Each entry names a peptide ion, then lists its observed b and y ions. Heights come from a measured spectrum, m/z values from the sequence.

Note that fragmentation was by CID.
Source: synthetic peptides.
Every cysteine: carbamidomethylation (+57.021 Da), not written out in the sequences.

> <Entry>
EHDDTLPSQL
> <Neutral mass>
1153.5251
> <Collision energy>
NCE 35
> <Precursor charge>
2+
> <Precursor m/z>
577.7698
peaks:
m=260.1605 h=2.4 <y2>
m=267.1088 h=0.6 <b2>
m=347.1925 h=2.2 <y3>
m=356.1508 h=0.1 <b6^2>
m=382.1357 h=0.4 <b3>
m=404.6772 h=1.2 <b7^2>
m=444.2453 h=100.0 <y4>
m=448.1932 h=1.4 <b8^2>
m=497.1627 h=1.3 <b4>
m=512.2225 h=27.5 <b9^2>
m=513.2485 h=5.7 <y9^2>
m=557.3293 h=4.4 <y5>
m=598.2103 h=3.6 <b5>
m=658.3770 h=0.4 <y6>
m=711.2944 h=95.4 <b6>
m=773.4039 h=0.1 <y7>
m=808.3472 h=2.5 <b7>
m=888.4309 h=0.6 <y8>
m=895.3792 h=3.6 <b8>
m=1023.4378 h=3.3 <b9>
m=1025.4899 h=0.3 <y9>

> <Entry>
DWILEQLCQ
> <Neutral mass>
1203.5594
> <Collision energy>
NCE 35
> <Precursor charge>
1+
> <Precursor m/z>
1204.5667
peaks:
m=415.1976 h=5.1 <b3>
m=420.1911 h=1.6 <y3>
m=528.2817 h=5.2 <b4>
m=548.2497 h=9.9 <y4>
m=657.3243 h=10.4 <b5>
m=677.2923 h=8.0 <y5>
m=785.3828 h=23.8 <b6>
m=790.3763 h=15.4 <y6>
m=898.4669 h=100.0 <b7>
m=903.4604 h=8.8 <y7>
m=1058.4976 h=63.4 <b8>
m=1089.5398 h=1.7 <y8>

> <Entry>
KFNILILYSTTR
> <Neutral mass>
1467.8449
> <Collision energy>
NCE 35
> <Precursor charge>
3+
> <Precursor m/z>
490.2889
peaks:
m=175.1190 h=24.0 <y1>
m=189.1108 h=23.7 <y3^2>
m=232.6268 h=2.8 <y4^2>
m=252.1525 h=2.0 <b4^2>
m=276.1666 h=11.4 <y2>
m=276.1707 h=11.4 <b2>
m=308.6945 h=11.7 <b5^2>
m=314.1585 h=28.2 <y5^2>
m=365.2365 h=34.3 <b6^2>
m=370.7005 h=38.6 <y6^2>
m=377.2143 h=32.2 <y3>
m=390.2136 h=8.9 <b3>
m=421.7786 h=87.3 <b7^2>
m=427.2425 h=53.5 <y7^2>
m=464.2463 h=71.4 <y4>
m=483.7846 h=25.3 <y8^2>
m=503.2976 h=61.5 <b4>
m=503.3102 h=61.5 <b8^2>
m=540.3266 h=5.7 <y9^2>
m=546.8262 h=21.7 <b9^2>
m=597.3481 h=15.1 <y10^2>
m=597.3501 h=15.1 <b10^2>
m=616.3817 h=33.7 <b5>
m=627.3097 h=100.0 <y5>
m=647.8739 h=13.1 <b11^2>
m=670.8823 h=34.9 <y11^2>
m=729.4658 h=65.8 <b6>
m=740.3937 h=21.6 <y6>
m=842.5499 h=33.5 <b7>
m=853.4778 h=5.9 <y7>
m=966.5618 h=0.5 <y8>
m=1005.6132 h=1.2 <b8>
m=1092.6451 h=0.1 <b9>